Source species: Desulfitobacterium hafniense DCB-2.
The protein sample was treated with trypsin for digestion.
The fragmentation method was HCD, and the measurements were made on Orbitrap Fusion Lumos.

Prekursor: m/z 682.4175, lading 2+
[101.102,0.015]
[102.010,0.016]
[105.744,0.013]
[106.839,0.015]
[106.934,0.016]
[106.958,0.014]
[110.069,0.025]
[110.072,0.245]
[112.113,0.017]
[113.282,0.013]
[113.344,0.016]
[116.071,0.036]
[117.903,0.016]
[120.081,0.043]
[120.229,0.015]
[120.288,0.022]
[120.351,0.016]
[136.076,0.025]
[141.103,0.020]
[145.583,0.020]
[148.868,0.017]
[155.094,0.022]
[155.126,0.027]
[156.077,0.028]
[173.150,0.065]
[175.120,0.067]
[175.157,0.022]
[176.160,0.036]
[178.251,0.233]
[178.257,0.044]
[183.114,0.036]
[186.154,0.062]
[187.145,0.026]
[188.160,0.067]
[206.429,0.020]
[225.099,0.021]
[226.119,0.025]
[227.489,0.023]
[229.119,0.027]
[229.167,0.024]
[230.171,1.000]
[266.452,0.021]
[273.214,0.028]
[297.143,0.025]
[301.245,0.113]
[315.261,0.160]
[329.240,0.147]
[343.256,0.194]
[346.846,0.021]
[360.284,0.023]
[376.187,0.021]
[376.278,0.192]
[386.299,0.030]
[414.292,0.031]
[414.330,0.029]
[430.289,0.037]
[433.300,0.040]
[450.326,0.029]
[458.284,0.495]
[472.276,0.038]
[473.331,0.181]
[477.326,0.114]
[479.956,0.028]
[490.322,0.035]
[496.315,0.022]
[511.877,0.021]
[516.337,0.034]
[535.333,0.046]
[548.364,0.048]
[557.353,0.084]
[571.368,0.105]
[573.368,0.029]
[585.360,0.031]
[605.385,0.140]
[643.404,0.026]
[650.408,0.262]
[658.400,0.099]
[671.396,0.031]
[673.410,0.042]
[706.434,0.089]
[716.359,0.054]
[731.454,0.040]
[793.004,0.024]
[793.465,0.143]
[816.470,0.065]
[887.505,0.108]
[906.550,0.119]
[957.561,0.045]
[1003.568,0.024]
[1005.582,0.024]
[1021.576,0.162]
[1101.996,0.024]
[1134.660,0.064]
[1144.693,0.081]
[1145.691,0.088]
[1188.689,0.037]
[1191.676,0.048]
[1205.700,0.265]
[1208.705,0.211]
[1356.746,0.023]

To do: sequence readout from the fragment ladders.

The uncharged mass of the precursor at m/z 682.4175 (2+) is 1362.820 Da.

The y ladder begins at 19.018 (water plus a proton) and is read from the C-terminus:
y1 376.278: +357.260 = K(+229.16)
y2 477.326: +101.048 = T
y3 548.364: +71.038 = A
y4 605.385: +57.021 = G
y5 706.434: +101.049 = T
y6 793.465: +87.031 = S
y7 906.550: +113.085 = L/I
y8 1021.576: +115.026 = D
Subtract the last y ion from the whole peptide (MH+): 342.25 = L/I with the terminal +229.16

b series (read from the N-terminus; start 1.007, a proton):
b1 343.256: +342.249 = L/I with the terminal +229.16
b2 458.284: +115.028 = D
b3 571.368: +113.084 = L/I
b4 658.400: +87.032 = S
b6 816.470: +158.070 = a gap that fits A + S, or G + T (order open)
b7 887.505: +71.035 = A
The last b ion falls 458.31 short of MH+ minus water, which corresponds to a gap that fits K(+229.16) + T (order open)

The matched peptide reads [TMT6plex]-LDLSTGATK[TMT6plex] and has a calculated mass of 1362.812 Da. These steps cannot tell L from I.

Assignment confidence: very high, 99%
Fragment ions: y1 376.278, y2 477.326, y3 548.364, y4 605.385, y5 706.434, y6 793.465, y7 906.550, y8 1021.576, b1 343.256, b2 458.284, b3 571.368, b4 658.400, b6 816.470, b7 887.505, y8-H2O 1003.568, a1 315.261, a2 430.289, precursor-H2O(2+) 673.410, intact tag 230.171